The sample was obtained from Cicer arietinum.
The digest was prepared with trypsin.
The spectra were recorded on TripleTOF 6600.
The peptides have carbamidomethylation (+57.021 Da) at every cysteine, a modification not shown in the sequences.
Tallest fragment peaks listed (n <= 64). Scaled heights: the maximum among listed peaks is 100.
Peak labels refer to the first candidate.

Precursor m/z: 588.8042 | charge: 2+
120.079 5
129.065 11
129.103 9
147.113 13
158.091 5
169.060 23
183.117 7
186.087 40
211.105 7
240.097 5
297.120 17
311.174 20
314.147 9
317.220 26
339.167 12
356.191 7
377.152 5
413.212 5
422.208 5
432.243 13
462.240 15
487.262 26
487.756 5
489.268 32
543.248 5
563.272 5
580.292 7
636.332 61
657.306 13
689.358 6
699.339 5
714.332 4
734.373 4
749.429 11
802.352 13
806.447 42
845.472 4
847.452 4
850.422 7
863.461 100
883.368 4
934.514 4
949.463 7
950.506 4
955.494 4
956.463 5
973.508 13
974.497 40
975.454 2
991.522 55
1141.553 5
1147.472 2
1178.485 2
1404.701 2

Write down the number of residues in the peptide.
It contains 12 residues.

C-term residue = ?
That is lysine (K).

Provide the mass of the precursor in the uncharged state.
1175.594 Da, from (m/z − 1.00728) × 2.

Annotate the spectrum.
y1 = 147.11 | y3 = 317.22 | y4 = 432.24 | y5 = 489.27 | y6 = 636.33 | y7 = 749.43 | y8 = 806.45 | y9 = 863.46 | y10 = 991.52 | b2 = 186.09 | b3 = 314.15 | y1-H2O = 129.10 | y10-H2O = 973.51 | y10-NH3 = 974.50 | y10-H2O 2+ = 487.26 | y10-NH3 2+ = 487.76 | b2-NH3 = 169.06 | b3-NH3 = 297.12 | a2 = 158.09 | precursor-NH3 2+ = 580.29 | internal QGGI = 356.19 | imm. F = 120.08

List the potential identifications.
1) GQQGGIFGDGIK	99%

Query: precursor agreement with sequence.
m/z calculated: 588.8040. Resulting error: +0.3 ppm.

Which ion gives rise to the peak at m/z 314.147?
The ion at m/z 314.147 is b3, corresponding to the first 3 residues (GQQ), charge 1+.